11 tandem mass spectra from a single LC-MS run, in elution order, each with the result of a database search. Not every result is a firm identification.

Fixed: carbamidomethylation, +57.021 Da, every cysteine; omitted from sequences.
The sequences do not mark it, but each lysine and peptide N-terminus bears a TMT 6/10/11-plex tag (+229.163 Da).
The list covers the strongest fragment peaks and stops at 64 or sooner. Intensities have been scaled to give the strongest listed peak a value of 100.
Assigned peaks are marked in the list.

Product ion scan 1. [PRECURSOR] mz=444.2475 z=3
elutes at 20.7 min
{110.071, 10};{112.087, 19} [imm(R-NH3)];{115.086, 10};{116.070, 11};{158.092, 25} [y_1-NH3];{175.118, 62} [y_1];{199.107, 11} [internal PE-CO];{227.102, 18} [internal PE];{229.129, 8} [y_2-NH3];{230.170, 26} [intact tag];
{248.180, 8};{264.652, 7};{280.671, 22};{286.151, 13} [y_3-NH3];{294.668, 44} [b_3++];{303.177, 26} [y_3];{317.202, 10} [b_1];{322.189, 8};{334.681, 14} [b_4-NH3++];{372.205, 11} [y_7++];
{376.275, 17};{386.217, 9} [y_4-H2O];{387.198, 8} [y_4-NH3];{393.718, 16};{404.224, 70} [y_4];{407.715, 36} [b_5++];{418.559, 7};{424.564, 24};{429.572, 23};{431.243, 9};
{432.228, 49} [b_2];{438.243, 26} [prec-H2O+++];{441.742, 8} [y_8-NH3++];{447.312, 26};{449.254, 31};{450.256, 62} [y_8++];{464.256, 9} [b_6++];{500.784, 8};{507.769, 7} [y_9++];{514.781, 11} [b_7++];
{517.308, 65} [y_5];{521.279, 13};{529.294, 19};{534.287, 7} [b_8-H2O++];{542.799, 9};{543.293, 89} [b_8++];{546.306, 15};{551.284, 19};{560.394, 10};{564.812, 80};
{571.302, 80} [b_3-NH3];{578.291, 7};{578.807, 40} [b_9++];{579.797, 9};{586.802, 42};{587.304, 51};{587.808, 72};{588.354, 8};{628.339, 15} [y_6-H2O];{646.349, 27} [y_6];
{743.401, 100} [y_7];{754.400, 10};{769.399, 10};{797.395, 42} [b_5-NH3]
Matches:
1. SDRPELTGAR	almost certain, 99%
Modifications: only the fixed ones
Elemental formula: C52[13C]4H96N17[15N]O19
Cleavages seen: 9 of 9
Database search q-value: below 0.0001
Protein match: Electron transfer flavoprotein subunit alpha, mitochondrial (ETFA, A0ABI7Y222)
Residues: 292-301
Taxon: Felis catus

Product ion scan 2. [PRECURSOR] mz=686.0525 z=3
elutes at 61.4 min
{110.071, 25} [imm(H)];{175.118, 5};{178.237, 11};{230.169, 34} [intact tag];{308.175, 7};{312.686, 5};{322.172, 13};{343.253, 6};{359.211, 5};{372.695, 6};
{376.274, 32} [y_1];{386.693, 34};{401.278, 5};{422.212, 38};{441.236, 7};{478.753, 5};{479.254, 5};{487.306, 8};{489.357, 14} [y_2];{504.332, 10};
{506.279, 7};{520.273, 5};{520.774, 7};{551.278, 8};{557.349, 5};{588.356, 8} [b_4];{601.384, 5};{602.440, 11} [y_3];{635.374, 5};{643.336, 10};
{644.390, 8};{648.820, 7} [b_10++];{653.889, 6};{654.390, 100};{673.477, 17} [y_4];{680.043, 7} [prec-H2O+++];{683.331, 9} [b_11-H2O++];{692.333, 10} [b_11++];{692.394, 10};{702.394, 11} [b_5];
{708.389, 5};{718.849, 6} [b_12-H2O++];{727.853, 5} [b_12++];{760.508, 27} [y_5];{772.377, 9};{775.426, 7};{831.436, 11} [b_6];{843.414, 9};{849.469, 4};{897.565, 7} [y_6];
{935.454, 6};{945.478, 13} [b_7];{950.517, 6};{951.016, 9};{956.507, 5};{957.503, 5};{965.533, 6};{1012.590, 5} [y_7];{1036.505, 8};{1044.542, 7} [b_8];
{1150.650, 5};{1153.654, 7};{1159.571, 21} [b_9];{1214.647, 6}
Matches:
1. ASSLNENVDHSALLK	almost certain, 99%
Modifications: only the fixed ones
Elemental formula: C83[13C]8H152N22[15N]2O29
Cleavages seen: 11 of 14
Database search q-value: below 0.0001
Protein match: PDZ domain-containing protein (PPP1R9B, A0ABI7YZX7)
Residues: 98-112
Taxon: Felis catus
Another precursor seems to contribute: EFHEAITCM[+15.9949]GMQK, charge 3, m/z 686.01; its peaks: y_2 504.332, b_2 506.279, y_3 635.374, b_3 643.336, y_4 692.394, b_4 772.377, b_5 843.414

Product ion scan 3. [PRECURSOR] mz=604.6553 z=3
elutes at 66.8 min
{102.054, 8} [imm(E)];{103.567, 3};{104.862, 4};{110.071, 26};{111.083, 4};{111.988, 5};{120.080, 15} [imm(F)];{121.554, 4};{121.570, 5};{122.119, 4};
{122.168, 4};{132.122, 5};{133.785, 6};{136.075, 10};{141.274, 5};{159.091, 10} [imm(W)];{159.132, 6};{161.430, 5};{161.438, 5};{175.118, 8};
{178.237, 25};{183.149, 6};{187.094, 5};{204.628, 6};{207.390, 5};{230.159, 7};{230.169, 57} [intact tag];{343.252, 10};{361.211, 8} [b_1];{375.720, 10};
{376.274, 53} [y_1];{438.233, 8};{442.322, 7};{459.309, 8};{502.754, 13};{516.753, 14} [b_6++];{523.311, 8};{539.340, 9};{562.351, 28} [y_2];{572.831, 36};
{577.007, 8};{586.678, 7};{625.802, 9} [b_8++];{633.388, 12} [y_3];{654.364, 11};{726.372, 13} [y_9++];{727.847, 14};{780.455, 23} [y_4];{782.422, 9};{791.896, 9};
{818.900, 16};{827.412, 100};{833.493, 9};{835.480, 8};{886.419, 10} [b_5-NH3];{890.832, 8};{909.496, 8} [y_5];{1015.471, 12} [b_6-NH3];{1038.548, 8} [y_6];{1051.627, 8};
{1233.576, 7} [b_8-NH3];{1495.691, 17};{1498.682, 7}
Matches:
1. MQEREEFAWK	almost certain, 99%
Modifications: only the fixed ones
Elemental formula: C76[13C]8H128N18[15N]2O22S
Cleavages seen: 7 of 9
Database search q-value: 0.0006
Protein match: LDL receptor related protein associated protein 1 (LRPAP1, A0ABI7ZB08)
Residues: 185-194
Taxon: Felis catus

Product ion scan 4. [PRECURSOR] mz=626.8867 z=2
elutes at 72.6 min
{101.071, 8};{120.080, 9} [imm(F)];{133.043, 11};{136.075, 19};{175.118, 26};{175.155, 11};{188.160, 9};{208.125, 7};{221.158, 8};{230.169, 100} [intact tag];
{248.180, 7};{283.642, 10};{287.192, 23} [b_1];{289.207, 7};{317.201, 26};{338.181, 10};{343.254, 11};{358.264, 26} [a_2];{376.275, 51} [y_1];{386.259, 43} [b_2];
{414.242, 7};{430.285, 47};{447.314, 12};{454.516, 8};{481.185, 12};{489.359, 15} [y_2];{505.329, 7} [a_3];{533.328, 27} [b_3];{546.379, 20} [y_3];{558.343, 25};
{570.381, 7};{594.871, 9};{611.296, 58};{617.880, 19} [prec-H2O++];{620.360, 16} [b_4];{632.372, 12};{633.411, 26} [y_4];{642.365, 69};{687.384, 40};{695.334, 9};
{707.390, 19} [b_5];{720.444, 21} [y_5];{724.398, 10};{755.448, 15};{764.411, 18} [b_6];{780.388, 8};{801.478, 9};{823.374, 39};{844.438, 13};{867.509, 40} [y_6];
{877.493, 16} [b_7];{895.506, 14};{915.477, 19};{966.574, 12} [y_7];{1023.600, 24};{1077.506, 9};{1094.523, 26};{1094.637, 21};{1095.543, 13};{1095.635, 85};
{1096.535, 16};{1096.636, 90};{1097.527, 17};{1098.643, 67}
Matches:
1. GVFSSGLK	almost certain, 99%
Modifications: only the fixed ones
Elemental formula: C52[13C]8H99N11[15N]2O15
Cleavages seen: 7 of 7
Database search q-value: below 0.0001
Protein match: Succinate--CoA ligase [ADP-forming] subunit beta, mitochondrial (SUCLG2, A0ABI7W6B3)
Residues: 94-101
Taxon: Felis catus

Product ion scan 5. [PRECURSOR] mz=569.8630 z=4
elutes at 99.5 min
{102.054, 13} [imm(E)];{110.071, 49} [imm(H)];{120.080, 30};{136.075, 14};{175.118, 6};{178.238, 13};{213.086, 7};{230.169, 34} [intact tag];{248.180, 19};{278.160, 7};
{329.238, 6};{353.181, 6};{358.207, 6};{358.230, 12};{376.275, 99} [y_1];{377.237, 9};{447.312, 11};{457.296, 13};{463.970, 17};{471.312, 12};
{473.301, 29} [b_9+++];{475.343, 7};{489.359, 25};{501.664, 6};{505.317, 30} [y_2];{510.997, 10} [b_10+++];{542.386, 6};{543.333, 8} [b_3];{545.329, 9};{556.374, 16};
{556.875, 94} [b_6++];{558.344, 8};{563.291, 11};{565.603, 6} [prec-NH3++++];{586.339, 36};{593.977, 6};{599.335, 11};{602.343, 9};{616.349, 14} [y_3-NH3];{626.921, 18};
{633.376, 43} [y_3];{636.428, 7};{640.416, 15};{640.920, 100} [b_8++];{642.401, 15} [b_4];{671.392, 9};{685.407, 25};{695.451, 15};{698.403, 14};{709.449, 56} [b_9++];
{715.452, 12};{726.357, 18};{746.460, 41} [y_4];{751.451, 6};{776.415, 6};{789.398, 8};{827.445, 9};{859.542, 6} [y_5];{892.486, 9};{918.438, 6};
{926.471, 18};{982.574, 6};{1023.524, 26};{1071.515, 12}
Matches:
1. ALEVIKPAHILQEK	almost certain, 99%
Modifications: only the fixed ones
Elemental formula: C97[13C]12H185N22[15N]3O26
Cleavages seen: 9 of 13
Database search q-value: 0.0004
Protein match: Eukaryotic translation initiation factor 3 subunit A (EIF3A, A0ABI7WQT7)
Residues: 533-546
Taxon: Felis catus

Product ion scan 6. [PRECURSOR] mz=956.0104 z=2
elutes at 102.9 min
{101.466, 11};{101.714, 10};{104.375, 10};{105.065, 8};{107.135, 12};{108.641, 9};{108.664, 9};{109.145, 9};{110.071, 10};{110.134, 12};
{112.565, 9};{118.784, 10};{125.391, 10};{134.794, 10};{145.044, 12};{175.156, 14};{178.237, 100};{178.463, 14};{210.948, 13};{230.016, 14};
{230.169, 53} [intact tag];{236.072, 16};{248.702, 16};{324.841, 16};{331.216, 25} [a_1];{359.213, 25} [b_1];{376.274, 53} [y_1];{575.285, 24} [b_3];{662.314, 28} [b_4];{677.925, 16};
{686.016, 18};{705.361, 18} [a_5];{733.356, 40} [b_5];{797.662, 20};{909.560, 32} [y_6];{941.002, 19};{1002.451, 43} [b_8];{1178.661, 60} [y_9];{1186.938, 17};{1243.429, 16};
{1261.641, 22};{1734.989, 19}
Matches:
1. ESESAPGDFSLSVK	highly likely, 90%
Modifications: only the fixed ones
Elemental formula: C78[13C]8H137N17[15N]2O29
Cleavages seen: 6 of 13
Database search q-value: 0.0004
Protein match: Growth factor receptor bound protein 2 (GRB2, A0ABI8AK61)
Residues: 87-100
Taxon: Felis catus

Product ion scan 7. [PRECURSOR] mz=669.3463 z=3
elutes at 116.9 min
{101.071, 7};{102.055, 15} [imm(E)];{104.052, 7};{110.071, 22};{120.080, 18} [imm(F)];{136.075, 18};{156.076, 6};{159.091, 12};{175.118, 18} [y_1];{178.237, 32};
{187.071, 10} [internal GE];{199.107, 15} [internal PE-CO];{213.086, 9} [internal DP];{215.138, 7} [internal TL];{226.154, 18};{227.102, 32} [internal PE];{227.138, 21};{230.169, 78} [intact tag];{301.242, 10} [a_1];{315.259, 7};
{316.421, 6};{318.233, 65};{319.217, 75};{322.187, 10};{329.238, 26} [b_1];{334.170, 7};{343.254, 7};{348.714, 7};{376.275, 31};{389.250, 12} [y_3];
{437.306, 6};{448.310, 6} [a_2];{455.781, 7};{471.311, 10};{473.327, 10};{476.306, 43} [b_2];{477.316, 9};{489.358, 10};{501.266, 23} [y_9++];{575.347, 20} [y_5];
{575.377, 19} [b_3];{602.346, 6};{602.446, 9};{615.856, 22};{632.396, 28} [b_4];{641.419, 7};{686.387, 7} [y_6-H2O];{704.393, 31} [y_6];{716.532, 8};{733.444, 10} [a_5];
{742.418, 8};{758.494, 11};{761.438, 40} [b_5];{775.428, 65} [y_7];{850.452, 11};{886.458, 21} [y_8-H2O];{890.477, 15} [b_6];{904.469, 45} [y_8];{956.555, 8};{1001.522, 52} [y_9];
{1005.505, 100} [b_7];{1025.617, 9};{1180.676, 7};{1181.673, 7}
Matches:
1. VFVGEEDPEAESVTLR	almost certain, 99%
Modifications: only the fixed ones
Elemental formula: C85[13C]4H141N20[15N]O31
Cleavages seen: 13 of 15
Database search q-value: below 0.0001
Protein match: PH domain-containing protein (FERMT3, A0ABI8AMF2)
Residues: 20-35
Taxon: Felis catus

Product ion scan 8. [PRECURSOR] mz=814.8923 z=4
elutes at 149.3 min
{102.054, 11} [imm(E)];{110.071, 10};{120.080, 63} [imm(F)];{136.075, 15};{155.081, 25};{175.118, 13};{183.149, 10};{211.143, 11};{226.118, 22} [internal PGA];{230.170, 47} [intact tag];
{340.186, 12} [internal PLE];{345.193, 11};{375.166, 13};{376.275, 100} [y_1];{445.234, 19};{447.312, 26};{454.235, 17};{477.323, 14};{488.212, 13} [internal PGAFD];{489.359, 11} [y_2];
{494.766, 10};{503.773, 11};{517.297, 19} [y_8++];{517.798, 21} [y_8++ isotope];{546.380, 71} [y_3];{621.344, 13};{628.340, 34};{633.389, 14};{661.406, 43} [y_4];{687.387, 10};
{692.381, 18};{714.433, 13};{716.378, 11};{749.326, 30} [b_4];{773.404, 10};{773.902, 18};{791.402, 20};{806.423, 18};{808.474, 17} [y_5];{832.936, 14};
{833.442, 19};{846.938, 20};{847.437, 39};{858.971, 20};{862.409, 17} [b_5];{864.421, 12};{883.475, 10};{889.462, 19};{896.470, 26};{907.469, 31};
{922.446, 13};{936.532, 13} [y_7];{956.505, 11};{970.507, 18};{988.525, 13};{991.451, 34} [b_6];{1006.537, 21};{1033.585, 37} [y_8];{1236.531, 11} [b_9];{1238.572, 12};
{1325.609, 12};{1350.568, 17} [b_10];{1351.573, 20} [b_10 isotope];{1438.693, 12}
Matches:
1. NMNCIEMGGNPLENSGFEPGAFDGLK	highly likely, 90%
Modifications: only the fixed ones
Elemental formula: C134[13C]8H220N34[15N]2O45S3
Cleavages seen: 12 of 25
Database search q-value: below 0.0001
Protein match: Calcium-transporting ATPase (ATP2B3, A0ABI7VRQ7)
Residues: 188-213
Taxon: Felis catus

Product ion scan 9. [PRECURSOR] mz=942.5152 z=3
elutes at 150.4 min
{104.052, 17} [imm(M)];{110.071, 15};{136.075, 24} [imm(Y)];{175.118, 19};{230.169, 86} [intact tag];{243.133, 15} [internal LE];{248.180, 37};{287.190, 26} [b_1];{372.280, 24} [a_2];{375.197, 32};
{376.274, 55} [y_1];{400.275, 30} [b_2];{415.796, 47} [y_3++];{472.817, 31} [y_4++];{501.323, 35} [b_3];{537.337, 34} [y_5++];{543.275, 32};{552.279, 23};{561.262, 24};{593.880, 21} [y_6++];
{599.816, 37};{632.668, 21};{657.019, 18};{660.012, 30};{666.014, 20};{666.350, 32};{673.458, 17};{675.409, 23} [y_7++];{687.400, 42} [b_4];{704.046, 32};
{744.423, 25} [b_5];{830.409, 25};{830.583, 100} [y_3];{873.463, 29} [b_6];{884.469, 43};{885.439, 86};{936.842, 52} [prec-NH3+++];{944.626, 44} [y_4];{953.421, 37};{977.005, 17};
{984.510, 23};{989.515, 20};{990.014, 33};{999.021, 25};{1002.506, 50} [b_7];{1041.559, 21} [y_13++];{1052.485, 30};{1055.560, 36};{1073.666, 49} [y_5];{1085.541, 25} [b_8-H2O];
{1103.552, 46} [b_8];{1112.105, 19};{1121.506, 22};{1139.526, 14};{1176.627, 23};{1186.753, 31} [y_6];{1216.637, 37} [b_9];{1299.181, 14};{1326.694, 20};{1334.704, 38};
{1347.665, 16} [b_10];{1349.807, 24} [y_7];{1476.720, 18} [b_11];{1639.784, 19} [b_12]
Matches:
1. GITWGEETLMEYLENPKK	almost certain, 99%
Modifications: only the fixed ones
Elemental formula: C120[13C]12H208N25[15N]3O37S
Cleavages seen: 16 of 17
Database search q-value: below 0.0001

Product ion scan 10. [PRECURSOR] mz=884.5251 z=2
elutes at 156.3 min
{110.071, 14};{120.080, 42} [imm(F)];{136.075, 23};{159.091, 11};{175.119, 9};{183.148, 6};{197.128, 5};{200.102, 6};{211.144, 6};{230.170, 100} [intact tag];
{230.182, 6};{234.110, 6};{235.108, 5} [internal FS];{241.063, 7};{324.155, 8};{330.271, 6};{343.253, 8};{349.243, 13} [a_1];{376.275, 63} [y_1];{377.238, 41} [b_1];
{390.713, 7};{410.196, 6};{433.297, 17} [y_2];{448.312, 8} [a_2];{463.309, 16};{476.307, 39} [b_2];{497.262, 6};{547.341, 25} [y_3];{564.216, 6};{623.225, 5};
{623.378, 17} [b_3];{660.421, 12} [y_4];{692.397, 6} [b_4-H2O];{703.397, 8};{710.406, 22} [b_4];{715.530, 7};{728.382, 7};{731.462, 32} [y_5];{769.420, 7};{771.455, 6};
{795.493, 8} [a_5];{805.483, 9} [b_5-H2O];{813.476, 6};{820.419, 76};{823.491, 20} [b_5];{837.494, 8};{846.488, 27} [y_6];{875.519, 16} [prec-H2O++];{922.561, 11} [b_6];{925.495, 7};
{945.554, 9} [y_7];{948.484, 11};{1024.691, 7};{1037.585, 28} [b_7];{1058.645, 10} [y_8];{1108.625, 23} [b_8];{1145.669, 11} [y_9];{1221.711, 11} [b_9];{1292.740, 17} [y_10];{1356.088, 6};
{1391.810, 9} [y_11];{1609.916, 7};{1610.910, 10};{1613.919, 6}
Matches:
1. FVFSLVDAINGK	almost certain, 99%
Modifications: only the fixed ones
Elemental formula: C78[13C]8H136N16[15N]2O21
Cleavages seen: 11 of 11
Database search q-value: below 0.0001
Protein match: Malate dehydrogenase, mitochondrial (MDH2, K0J107)
Residues: 258-269
Taxon: Felis catus

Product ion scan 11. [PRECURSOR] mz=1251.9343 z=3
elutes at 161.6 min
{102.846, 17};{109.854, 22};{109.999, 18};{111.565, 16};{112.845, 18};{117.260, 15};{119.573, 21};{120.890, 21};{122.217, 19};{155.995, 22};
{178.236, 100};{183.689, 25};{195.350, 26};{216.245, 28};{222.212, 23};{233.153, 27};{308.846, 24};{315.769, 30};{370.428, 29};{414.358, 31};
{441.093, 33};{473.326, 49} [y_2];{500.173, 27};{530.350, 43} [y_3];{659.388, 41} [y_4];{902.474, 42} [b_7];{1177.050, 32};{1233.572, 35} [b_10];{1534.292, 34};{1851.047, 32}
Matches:
1. ATDGSLQSEDWTLNMEICDIINETEEGPK	about even, 60%

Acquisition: The sample material stems from Felis catus. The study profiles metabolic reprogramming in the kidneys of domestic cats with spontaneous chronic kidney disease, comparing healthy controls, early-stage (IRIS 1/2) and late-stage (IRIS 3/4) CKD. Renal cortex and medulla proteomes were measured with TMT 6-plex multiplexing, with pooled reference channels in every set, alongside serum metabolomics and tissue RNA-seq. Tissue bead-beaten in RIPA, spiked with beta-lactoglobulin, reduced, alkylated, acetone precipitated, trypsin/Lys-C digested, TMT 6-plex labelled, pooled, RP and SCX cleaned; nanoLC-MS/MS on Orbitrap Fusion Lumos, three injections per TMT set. Proteolysis: trypsin. These spectra were measured on Orbitrap Fusion Lumos.